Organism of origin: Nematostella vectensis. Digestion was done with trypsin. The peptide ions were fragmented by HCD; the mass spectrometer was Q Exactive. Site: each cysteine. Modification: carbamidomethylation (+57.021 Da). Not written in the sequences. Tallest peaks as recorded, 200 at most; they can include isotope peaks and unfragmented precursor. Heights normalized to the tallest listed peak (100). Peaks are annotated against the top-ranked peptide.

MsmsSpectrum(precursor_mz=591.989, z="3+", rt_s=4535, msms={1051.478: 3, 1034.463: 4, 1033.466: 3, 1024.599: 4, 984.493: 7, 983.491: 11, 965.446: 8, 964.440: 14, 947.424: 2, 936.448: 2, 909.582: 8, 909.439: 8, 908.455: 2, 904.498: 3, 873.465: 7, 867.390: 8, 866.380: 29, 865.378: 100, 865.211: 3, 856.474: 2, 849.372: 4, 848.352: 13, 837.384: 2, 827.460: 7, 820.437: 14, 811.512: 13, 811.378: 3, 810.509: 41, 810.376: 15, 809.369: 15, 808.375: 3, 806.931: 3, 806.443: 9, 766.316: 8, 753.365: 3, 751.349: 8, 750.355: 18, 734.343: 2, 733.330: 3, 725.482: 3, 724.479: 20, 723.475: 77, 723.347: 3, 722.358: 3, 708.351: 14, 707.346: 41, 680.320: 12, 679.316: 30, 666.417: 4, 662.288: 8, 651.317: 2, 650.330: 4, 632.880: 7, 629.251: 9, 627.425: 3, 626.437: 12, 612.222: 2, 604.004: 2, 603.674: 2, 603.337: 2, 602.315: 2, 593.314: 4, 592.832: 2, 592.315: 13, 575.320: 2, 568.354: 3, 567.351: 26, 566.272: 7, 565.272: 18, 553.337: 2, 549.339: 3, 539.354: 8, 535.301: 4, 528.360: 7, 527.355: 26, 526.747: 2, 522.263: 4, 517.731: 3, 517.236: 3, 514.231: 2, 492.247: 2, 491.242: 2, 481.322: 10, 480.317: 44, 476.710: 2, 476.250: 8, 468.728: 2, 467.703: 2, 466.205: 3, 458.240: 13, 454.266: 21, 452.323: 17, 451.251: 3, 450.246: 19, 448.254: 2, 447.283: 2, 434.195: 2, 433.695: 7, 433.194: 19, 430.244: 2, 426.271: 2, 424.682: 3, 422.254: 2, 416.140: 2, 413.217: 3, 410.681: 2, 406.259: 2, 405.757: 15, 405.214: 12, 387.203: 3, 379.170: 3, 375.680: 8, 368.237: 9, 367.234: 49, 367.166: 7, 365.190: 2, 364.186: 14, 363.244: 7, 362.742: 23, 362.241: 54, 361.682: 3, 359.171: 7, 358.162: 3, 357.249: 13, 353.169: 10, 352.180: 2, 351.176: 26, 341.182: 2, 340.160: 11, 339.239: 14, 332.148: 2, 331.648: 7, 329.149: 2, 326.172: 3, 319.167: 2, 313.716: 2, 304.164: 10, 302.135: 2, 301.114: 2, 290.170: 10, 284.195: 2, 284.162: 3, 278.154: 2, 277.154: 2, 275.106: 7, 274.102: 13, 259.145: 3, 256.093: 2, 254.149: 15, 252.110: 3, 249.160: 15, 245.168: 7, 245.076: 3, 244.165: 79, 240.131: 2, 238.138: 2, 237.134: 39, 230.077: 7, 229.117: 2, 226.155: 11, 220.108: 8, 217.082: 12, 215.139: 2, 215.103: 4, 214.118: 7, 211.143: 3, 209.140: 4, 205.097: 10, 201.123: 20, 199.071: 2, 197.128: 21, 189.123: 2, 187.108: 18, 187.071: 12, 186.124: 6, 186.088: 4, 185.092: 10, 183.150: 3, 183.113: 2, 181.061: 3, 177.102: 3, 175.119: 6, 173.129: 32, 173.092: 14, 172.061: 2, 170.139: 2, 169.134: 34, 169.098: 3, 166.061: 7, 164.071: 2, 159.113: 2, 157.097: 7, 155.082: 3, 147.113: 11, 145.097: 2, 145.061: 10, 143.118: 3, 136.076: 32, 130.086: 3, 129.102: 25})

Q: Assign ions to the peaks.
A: y(1)-H2O (129.10) | y(1)-NH3 (130.09) | y(1) (147.11) | int VG (157.10) | int VS-CO (159.11) | int VS-H2O (169.10) | int PV-CO (169.13) | int PV-CO 13C (170.14) | int IP-CO (183.15) | int SP (185.09) | int NA (186.09) | int NV-CO (186.12) | int AD (187.07) | int VS (187.11) | int PV (197.13) | a(2) (209.14) | int IP (211.14) | int NV (214.12) | int VD (215.10) | y(2)-H2O (226.16) | int DN (230.08) | b(2) (237.13) | b(2) 13C (238.14) | y(2) (244.17) | y(2) 13C (245.17) | int HN (252.11) | int PVG (254.15) | int VSP (284.16) | int GLI (284.20) | int DNA (301.11) | int DVS (302.14) | y(6)²⁺ (313.72) | b(6)-NH3²⁺ (331.65) | b(6)-NH3²⁺ 13C (332.15) | y(3)-H2O (339.24) | b(6)²⁺ (340.16) | int SPVG (341.18) | b(3) (351.18) | b(3) 13C (352.18) | y(3) (357.25) | y(7)²⁺ (362.24) | y(7)²⁺ 13C (362.74) | y(7)²⁺ 13C2 (363.24) | b(7)-NH3²⁺ (367.17) | int PVGL (367.23) | int PVGL 13C (368.24) | b(7)²⁺ (375.68) | y(8)²⁺ (405.76) | y(8)²⁺ 13C (406.26) | int DNAD (416.14) | a(4) (422.25) | b(8)-NH3²⁺ (424.68) | b(8)²⁺ (433.19) | b(8)²⁺ 13C (433.70) | b(8)²⁺ 13C2 (434.20) | b(4) (450.25) | b(4) 13C (451.25) | y(4)-H2O (452.32) | int HNVD (466.21) | int PVGLI (480.32) | int PVGLI 13C (481.32) | b(10)-H2O²⁺ (517.24) | b(10)-NH3²⁺ (517.73) | y(5) (527.36) | y(5) 13C (528.36) | b(5) (565.27) | b(5) 13C (566.27) | a(6) (651.32) | b(6)-NH3 (662.29) | b(6) (679.32) | b(6) 13C (680.32) | a(7) (722.36) | y(7) (723.48) | y(7) 13C (724.48) | y(7) 13C2 (725.48) | b(7)-NH3 (733.33) | b(7) (750.36) | y(8) (810.51) | y(8) 13C (811.51) | a(8) (837.38) | b(8)-NH3 (848.35) | b(8) (865.38) | b(8) 13C (866.38) | b(8) 13C2 (867.39) | y(9) (909.58) | a(9) (936.45) | b(9)-NH3 (947.42) | b(9) (964.44) | b(9) 13C (965.45) | y(10) (1024.60) | b(10)-H2O (1033.47) | b(10) (1051.48)

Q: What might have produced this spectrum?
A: VHNVDNADVSPVGLIPK (99%)